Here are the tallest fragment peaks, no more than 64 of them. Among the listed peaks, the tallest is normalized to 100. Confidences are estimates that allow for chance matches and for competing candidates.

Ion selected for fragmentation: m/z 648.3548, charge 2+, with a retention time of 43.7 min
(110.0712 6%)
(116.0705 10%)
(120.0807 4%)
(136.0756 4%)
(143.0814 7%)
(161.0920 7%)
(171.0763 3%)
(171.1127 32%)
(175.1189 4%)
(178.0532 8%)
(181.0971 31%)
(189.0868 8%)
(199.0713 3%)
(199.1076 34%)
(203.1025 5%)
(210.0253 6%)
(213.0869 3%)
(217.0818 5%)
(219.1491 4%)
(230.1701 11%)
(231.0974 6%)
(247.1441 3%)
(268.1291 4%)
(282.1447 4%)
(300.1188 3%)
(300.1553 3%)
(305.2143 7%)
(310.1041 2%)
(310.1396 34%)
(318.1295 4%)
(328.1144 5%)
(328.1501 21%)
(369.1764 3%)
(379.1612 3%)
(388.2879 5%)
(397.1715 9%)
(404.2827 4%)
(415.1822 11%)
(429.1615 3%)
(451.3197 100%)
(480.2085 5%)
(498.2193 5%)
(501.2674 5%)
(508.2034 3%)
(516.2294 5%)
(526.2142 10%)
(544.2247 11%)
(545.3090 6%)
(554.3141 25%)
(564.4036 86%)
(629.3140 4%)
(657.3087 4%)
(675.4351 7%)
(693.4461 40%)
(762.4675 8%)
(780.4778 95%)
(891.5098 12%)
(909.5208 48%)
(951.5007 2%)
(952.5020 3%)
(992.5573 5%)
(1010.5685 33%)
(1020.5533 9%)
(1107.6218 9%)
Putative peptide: STPTESELK[TMTpro] [firm]
Monoisotopic mass: 1294.6941 Da; Share of listed intensity explained: 84%; Backbone bonds with an ion: 7 of 8; Protein match: Trafficking protein particle complex subunit 2-like protein (Trappc2l, Q9JME7); Residues: 19-27; Species: Mus musculus
Annotated peaks:
| m/z | ion |
|---|---|
| 451.3197 | y1+ |
| 780.4778 | y4+ |
| 564.4036 | y2+ |
| 909.5208 | y5+ |
| 693.4461 | y3+ |
| 199.1076 | int. TP |
| 310.1396 | int. PTE-H2O |
| 1010.5685 | y6+ |
| 171.1127 | int. TP-CO |
| 181.0971 | int. TP-H2O |
| 554.3141 | y7++ |
| 328.1501 | int. PTE |
| 891.5098 | y5-H2O+ |
| 544.2247 | int. PTESE |
| 415.1822 | int. PTES |
| 1107.6218 | y7+ |
| 189.0868 | b2+ |
| 762.4675 | y4-H2O+ |
| 675.4351 | y3-H2O+ |
| 161.0920 | a2+ |
| 305.2143 | intact tag |
| 231.0974 | int. TE |
| 545.3090 | y7-H2O++ |
| 992.5573 | y6-H2O+ |
| 203.1025 | int. TE-CO |
| 217.0818 | int. ES |
| 516.2294 | b5+ |
| 498.2193 | b5-H2O+ |
| 657.3087 | int. PTESEL |
| 318.1295 | int. TES |
| 282.1447 | int. TPT-H2O |
| 268.1291 | b3-H2O+ |
| 171.0763 | b2-H2O+ |
| 300.1188 | int. TES-H2O |
| 369.1764 | b4-H2O+ |
| 199.0713 | int. ES-H2O |
| 300.1553 | int. TPT |
| 213.0869 | int. TE-H2O |

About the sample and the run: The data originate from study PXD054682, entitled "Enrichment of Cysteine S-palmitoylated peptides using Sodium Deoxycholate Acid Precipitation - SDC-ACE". Species in the dataset: Acyrthosiphon pisum and Mus musculus. Proteolysis was carried out with trypsin. MS2 fragmentation method: HCD.